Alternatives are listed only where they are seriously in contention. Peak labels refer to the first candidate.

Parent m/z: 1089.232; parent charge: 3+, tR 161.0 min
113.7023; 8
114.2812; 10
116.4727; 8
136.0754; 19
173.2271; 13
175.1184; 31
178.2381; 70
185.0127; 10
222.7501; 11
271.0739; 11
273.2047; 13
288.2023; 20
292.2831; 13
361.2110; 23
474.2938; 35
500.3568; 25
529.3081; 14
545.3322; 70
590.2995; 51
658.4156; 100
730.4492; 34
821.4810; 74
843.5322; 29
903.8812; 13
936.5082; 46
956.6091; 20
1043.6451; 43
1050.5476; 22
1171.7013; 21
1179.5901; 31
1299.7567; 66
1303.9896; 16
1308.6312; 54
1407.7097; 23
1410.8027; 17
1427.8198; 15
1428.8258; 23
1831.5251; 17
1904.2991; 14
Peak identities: 136.0754 is immonium Y, 175.1184 is y1, 288.2023 is y2, 361.2110 is b1, 474.2938 is b2, 500.3568 is y4, 545.3322 is b3, 658.4156 is b4, 730.4492 is y6, 821.4810 is b5, 843.5322 is y7, 936.5082 is b6, 956.6091 is y8, 1043.6451 is y9, 1050.5476 is b7, 1171.7013 is y10, 1179.5901 is b8, 1299.7567 is y12, 1308.6312 is b9, 1407.7097 is b10, 1410.8027 is y13-NH3, 1427.8198 is y13, 1428.8258 is y13 iso1
Hits:
1. [+229.1629]-MIALYDNEEVGSESAQGAQSLLTELVLR | 99%
Modified residues: a TMT 6/10/11-plex tag on the N-terminus
Formula: C138[13C]4H234N35[15N]O49S
Theoretical neutral mass: 3264.6751 Da
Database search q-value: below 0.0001
Protein: Aspartyl aminopeptidase (DNPEP, A0ABI7XXC0)
Protein positions: 312-339
Measured neutral mass: 3264.674 Da
Residues whose order the peaks leave open: G11-A15, G17-A18, T23-E24, L25-V26

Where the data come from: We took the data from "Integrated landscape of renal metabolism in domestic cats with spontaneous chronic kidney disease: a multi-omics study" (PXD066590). Sampled organism(s): Felis catus. Experimental condition: material: kidney medulla. The proteins were cleaved with trypsin. Spectra were acquired on Orbitrap Fusion Lumos.